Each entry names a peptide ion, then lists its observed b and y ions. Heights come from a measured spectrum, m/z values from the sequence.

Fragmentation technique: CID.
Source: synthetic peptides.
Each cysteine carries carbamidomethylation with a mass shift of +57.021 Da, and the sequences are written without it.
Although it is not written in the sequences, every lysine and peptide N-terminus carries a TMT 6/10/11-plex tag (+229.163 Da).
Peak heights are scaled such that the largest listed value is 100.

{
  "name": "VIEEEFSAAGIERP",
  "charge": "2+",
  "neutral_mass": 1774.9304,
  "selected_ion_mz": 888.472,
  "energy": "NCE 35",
  "x": [272.172, 329.239, 401.214, 442.323, 474.251, 514.298, 571.365, 642.357, 667.815, 700.408, 713.394, 724.357, 800.426, 829.450, 830.941, 947.495, 976.519, 1063.551, 1076.537, 1134.588, 1205.625, 1262.647, 1334.622, 1375.731, 1447.706, 1504.773],
  "I": [4, 29, 2, 20, 2, 6, 38, 15, 2, 29, 15, 2, 23, 47, 100, 34, 21, 13, 26, 12, 52, 16, 30, 9, 47, 11],
  "annotation": ["y(2)", "b(1)", "y(3)", "b(2)", "y(9)^2", "y(4)", "b(3)", "y(6)", "y(12)^2", "b(4)", "y(7)", "y(13)^2", "y(8)", "b(5)", "b(13)^2", "y(9)", "b(6)", "b(7)", "y(10)", "b(8)", "b(9)", "b(10)", "y(12)", "b(11)", "y(13)", "b(12)"]
}

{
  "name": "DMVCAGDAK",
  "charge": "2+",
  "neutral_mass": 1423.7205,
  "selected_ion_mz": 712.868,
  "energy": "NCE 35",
  "x": [345.197, 345.703, 376.276, 447.313, 475.252, 476.238, 562.340, 575.306, 619.361, 690.398, 735.337, 806.374, 850.429, 863.395, 949.497, 978.422, 1049.459, 1080.538],
  "I": [20, 2, 9, 96, 1, 20, 4, 25, 14, 15, 11, 10, 28, 4, 12, 100, 6, 22],
  "annotation": ["b(1)", "y(5)^2", "y(1)", "y(2)", "y(7)^2", "b(2)", "y(3)", "b(3)", "y(4)", "y(5)", "b(4)", "b(5)", "y(6)", "b(6)", "y(7)", "b(7)", "b(8)", "y(8)"]
}

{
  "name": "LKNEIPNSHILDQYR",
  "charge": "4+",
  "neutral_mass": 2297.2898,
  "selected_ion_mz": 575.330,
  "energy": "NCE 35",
  "x": [175.119, 315.503, 338.182, 343.254, 350.760, 452.574, 466.241, 472.751, 516.267, 533.602, 581.268, 621.815, 634.392, 652.688, 654.379, 677.908, 678.357, 694.352, 700.512, 708.733, 746.438, 802.980, 807.436, 944.495, 1056.682, 1242.623],
  "I": [1, 1, 3, 1, 2, 4, 29, 44, 6, 1, 16, 6, 28, 2, 10, 54, 48, 100, 1, 2, 31, 1, 44, 2, 4, 1],
  "annotation": ["y(1)", "y(7)^3", "y(2)", "b(1)", "b(2)^2", "y(11)^3", "y(3)", "y(7)^2", "y(8)^2", "y(13)^3", "y(4)", "y(10)^2", "b(7)^2", "y(14)^3", "b(13)^3", "b(8)^2", "y(11)^2", "y(5)", "b(2)", "b(14)^3", "b(9)^2", "b(10)^2", "y(6)", "y(7)", "b(5)", "y(10)"]
}

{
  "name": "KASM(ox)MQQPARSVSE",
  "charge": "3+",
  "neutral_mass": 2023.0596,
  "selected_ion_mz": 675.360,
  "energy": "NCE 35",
  "x": [373.196, 576.320, 577.294, 587.428, 640.349, 648.331, 745.384, 895.495],
  "I": [12, 25, 12, 12, 38, 100, 62, 12],
  "annotation": ["y(7)^2", "b(6)^2", "y(5)", "b(1)", "b(7)^2", "y(6)", "y(7)", "b(12)^2"]
}

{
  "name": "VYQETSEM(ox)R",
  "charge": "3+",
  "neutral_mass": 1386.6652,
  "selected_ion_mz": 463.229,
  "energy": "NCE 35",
  "x": [175.119, 269.618, 320.142, 322.154, 384.663, 448.693, 451.197, 492.302, 538.229, 620.361, 639.277, 749.403, 768.319, 896.378],
  "I": [4, 2, 9, 15, 27, 74, 79, 100, 48, 10, 65, 1, 39, 2],
  "annotation": ["y(1)", "y(4)^2", "y(5)^2", "y(2)", "y(6)^2", "y(7)^2", "y(3)", "b(2)", "y(4)", "b(3)", "y(5)", "b(4)", "y(6)", "y(7)"]
}

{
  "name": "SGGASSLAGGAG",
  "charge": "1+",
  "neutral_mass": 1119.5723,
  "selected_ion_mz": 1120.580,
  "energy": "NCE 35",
  "x": [374.224, 431.245, 502.282, 589.314, 676.346, 789.430, 804.385, 860.468, 917.489, 974.510, 1045.548],
  "I": [3, 8, 16, 21, 52, 75, 1, 100, 47, 61, 76],
  "annotation": ["b(2)", "b(3)", "b(4)", "b(5)", "b(6)", "b(7)", "y(11)", "b(8)", "b(9)", "b(10)", "b(11)"]
}

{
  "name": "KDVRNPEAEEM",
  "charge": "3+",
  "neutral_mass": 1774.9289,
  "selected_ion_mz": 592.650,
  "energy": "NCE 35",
  "x": [294.218, 351.731, 401.265, 479.181, 488.214, 536.337, 537.748, 649.385, 684.904, 702.455, 705.276, 749.425, 801.523, 813.946, 1074.488],
  "I": [4, 71, 2, 10, 2, 14, 6, 18, 20, 22, 6, 100, 8, 90, 20],
  "annotation": ["b(1)^2", "b(2)^2", "b(3)^2", "y(4)", "y(8)^2", "b(5)^2", "y(9)^2", "b(7)^2", "b(8)^2", "b(2)", "y(6)", "b(9)^2", "b(3)", "b(10)^2", "y(9)"]
}

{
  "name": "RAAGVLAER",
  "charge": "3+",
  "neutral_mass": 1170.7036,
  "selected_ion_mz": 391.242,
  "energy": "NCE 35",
  "x": [175.119, 193.639, 229.158, 244.645, 264.676, 293.187, 294.179, 304.162, 322.690, 342.721, 358.208, 375.199, 386.271, 399.263, 434.782, 457.308, 488.283, 499.303, 587.351, 644.373, 684.435, 715.410, 797.519, 868.557],
  "I": [79, 14, 11, 7, 7, 14, 4, 11, 7, 21, 14, 68, 14, 32, 50, 7, 39, 100, 4, 7, 7, 7, 4, 4],
  "annotation": ["y(1)", "b(1)^2", "b(2)^2", "y(4)^2", "b(3)^2", "b(4)^2", "y(5)^2", "y(2)", "y(6)^2", "b(5)^2", "y(7)^2", "y(3)", "b(1)", "b(6)^2", "b(7)^2", "b(2)", "y(4)", "b(8)^2", "y(5)", "y(6)", "b(5)", "y(7)", "b(6)", "b(7)"]
}

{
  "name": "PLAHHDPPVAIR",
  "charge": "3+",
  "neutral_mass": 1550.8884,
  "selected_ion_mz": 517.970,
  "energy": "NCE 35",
  "x": [327.223, 393.235, 440.307, 450.748, 452.754, 458.309, 499.274, 511.344, 555.361, 556.802, 632.854, 648.403, 652.414, 689.396, 767.441, 900.489],
  "I": [8, 9, 2, 100, 9, 1, 5, 3, 4, 2, 2, 22, 61, 2, 6, 4],
  "annotation": ["b(1)", "b(5)^2", "b(2)", "b(6)^2", "y(8)^2", "y(4)", "b(7)^2", "b(3)", "y(5)", "y(10)^2", "b(10)^2", "b(4)", "y(6)", "b(11)^2", "y(7)", "b(6)"]
}

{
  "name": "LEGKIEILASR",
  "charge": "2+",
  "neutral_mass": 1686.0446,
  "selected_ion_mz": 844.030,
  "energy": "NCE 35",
  "x": [262.151, 333.188, 343.254, 344.703, 446.272, 472.297, 500.334, 529.318, 559.356, 564.855, 579.874, 608.385, 621.397, 672.906, 677.939, 688.399, 713.458, 756.974, 801.483, 886.576, 999.660, 1128.703, 1158.741, 1215.762, 1241.787, 1344.805, 1354.871, 1425.908, 1512.940],
  "I": [2, 7, 68, 18, 20, 48, 16, 9, 89, 82, 5, 84, 91, 30, 100, 39, 84, 59, 39, 36, 25, 95, 9, 80, 27, 61, 23, 16, 39],
  "annotation": ["y(2)", "y(3)", "b(1)", "y(6)^2", "y(4)", "b(2)", "b(5)^2", "b(3)", "y(5)", "b(6)^2", "y(8)^2", "y(9)^2", "b(7)^2", "y(10)^2", "b(8)^2", "y(6)", "b(9)^2", "b(10)^2", "y(7)", "b(4)", "b(5)", "b(6)", "y(8)", "y(9)", "b(7)", "y(10)", "b(8)", "b(9)", "b(10)"]
}

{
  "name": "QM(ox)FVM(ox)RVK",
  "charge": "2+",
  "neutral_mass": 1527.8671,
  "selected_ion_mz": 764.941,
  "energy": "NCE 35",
  "x": [358.229, 376.276, 475.344, 527.772, 577.307, 586.330, 631.445, 652.333, 751.401, 1153.606],
  "I": [50, 100, 50, 25, 25, 25, 50, 25, 25, 75],
  "annotation": ["b(1)", "y(1)", "y(2)", "b(6)^2", "b(7)^2", "y(7)^2", "y(3)", "b(3)", "b(4)", "b(7)"]
}

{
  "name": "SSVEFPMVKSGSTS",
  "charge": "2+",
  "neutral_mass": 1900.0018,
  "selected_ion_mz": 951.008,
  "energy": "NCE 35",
  "x": [317.202, 404.234, 503.303, 632.345, 732.420, 749.395, 775.936, 779.414, 792.911, 795.441, 804.447, 847.963, 876.466, 894.509, 898.487, 1007.507, 1025.550, 1106.575, 1122.603, 1269.671, 1398.714, 1463.833, 1497.782, 1584.814],
  "I": [5, 16, 17, 82, 32, 1, 24, 64, 3, 36, 19, 34, 18, 15, 34, 13, 7, 16, 100, 42, 23, 1, 5, 8],
  "annotation": ["b(1)", "b(2)", "b(3)", "b(4)", "b(9)^2", "y(12)^2", "b(10)^2", "b(5)", "y(13)^2", "y(6)", "b(11)^2", "b(12)^2", "b(6)", "y(7)", "b(13)^2", "b(7)", "y(8)", "b(8)", "y(9)", "y(10)", "y(11)", "b(9)", "y(12)", "y(13)"]
}

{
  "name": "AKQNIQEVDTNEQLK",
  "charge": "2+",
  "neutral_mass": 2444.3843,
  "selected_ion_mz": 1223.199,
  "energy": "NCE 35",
  "x": [376.276, 489.360, 588.327, 617.418, 652.848, 658.465, 685.414, 716.878, 742.927, 746.461, 773.420, 786.524, 830.441, 850.473, 900.567, 914.994, 961.552, 979.023, 1013.651, 1035.565, 1073.099, 1076.578, 1141.709, 1175.647, 1270.752, 1304.690, 1369.820, 1432.748, 1484.847, 1545.832, 1585.895, 1699.938, 1787.934, 1828.980, 1957.039],
  "I": [4, 9, 2, 11, 1, 8, 3, 1, 3, 8, 11, 11, 3, 5, 14, 10, 79, 7, 21, 23, 20, 26, 39, 54, 33, 5, 14, 6, 100, 15, 1, 12, 3, 15, 7],
  "annotation": ["y(1)", "y(2)", "y(8)^2", "y(3)", "y(9)^2", "b(2)", "b(8)^2", "y(10)^2", "b(9)^2", "y(4)", "y(11)^2", "b(3)", "y(12)^2", "b(11)^2", "b(4)", "b(12)^2", "y(6)", "b(13)^2", "b(5)", "b(14)^2", "y(14)^2", "y(7)", "b(6)", "y(8)", "b(7)", "y(9)", "b(8)", "y(10)", "b(9)", "y(11)", "b(10)", "b(11)", "y(13)", "b(12)", "b(13)"]
}

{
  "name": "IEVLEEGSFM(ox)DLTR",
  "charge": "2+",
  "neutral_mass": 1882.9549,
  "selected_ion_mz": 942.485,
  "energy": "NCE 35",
  "x": [343.254, 389.251, 472.297, 571.365, 684.449, 813.492, 1071.478, 1086.588, 1200.520, 1313.604, 1495.719],
  "I": [25, 50, 100, 75, 75, 100, 25, 25, 25, 25, 25],
  "annotation": ["b(1)", "y(3)", "b(2)", "b(3)", "b(4)", "b(5)", "y(9)", "b(8)", "y(10)", "y(11)", "b(11)"]
}